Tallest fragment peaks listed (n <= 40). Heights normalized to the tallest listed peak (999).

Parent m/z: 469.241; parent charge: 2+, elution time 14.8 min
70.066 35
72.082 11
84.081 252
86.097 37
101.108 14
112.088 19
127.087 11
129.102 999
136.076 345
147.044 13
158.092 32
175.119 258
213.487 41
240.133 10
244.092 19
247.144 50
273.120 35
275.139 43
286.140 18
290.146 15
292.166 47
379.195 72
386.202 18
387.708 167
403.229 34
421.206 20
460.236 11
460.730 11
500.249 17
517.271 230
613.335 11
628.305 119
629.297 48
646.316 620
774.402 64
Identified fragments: y1 175.119; y2 290.146; y3 403.229; y4 517.271; y5 646.316; y6 774.402; y6^2 387.708; b2 292.166; b3 421.206; y1-NH3 158.092; y2-NH3 273.120; y3-NH3 386.202; y4-NH3 500.249; y5-H2O 628.305; y6-NH3^2 379.195; b2-NH3 275.139; precursor-H2O^2 460.236; precursor-NH3^2 460.730; int EN 244.092; immonium K-NH3 84.081; immonium L/I 86.097; immonium K 101.108; immonium R-NH3 112.088; immonium Y 136.076
Sequence: YKENLDR [secure]
Chemical formula: C40H64N12O14
Share of listed intensity explained: 67%
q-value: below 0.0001
Protein match: Myosin motor domain-containing protein (DPMN_026642, A0A9D4RDQ0)
Position in protein: 757-763

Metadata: The sample under study is from Dreissena polymorpha. Protease for the digest: trypsin. The spectra were recorded on Q Exactive.